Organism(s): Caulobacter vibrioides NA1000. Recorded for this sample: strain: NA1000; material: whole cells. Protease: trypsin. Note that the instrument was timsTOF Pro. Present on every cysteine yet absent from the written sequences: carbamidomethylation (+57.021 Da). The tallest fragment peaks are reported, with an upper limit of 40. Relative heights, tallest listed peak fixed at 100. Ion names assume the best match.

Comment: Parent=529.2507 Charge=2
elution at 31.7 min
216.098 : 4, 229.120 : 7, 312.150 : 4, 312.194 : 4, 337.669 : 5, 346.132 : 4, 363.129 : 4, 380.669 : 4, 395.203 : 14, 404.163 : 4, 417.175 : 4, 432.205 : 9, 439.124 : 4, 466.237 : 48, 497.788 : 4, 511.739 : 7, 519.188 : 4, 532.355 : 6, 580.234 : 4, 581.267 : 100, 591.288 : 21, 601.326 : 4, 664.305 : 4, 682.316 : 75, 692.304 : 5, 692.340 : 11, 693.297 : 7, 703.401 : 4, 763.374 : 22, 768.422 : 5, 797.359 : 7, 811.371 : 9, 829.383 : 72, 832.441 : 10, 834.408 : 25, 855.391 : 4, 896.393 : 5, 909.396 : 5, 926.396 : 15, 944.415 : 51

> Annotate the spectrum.
y3+ +YGR = 395.203, y4+ +A = 466.237, y5+ +D = 581.267, y6+ +T = 682.316, y7+ +F = 829.383, y8+ +D = 944.415, b2+ +LD = 229.120, y6-H2O+ = 664.305, y7-H2O+ = 811.371, y8-H2O+ = 926.396

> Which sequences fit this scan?
LDFTDAYGR (prob. 0.99)

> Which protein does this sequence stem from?
Zinc-dependent metalloprotease, MMP subfamily 2 (CCNA_03467, A0A0H3CF07), residues 470 to 478.

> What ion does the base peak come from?
The signal at m/z 581.267 corresponds to y5+, namely the last 5 residues (DAYGR), charge 1+.